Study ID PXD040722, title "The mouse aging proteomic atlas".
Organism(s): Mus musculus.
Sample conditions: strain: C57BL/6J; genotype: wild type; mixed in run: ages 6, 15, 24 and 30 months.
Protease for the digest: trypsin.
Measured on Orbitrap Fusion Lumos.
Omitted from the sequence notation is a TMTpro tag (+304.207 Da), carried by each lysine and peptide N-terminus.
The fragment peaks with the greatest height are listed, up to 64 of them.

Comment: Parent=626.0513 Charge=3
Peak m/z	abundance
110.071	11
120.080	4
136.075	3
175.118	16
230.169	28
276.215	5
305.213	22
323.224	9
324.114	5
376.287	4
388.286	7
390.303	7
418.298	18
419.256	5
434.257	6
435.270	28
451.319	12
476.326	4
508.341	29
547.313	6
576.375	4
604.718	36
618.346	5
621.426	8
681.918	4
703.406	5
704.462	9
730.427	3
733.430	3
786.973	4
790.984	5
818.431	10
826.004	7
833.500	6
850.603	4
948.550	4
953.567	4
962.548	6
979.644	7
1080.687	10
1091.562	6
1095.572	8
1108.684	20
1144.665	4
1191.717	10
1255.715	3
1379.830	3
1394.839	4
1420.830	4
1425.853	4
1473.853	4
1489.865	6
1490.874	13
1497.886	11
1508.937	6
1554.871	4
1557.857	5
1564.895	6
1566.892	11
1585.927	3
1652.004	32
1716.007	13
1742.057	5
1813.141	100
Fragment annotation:
604.718,precursor-CH4SO³⁺
508.341,y2
305.213,tag ion
1108.684,b4
418.298,b1
451.319,y1
1191.717,b5-CH4SO
1080.687,a4
704.462,y4-CH4SO
621.426,y3
390.303,a1
979.644,b3
833.500,y5-CH4SO
962.548,y6-CH4SO
850.603,b2
1394.839,y7-CH4SO
1255.715,b5
Peptide call: LKEEM[+15.9949]LGK (confidence 99%)
Elemental formula: C65[13C]21H149N13[15N]6O23S
Calculated mass: 1875.1321 Da
Share of listed intensity explained: 32%
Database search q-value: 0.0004
Species: Mus musculus
Order not fixed by the main ion series: none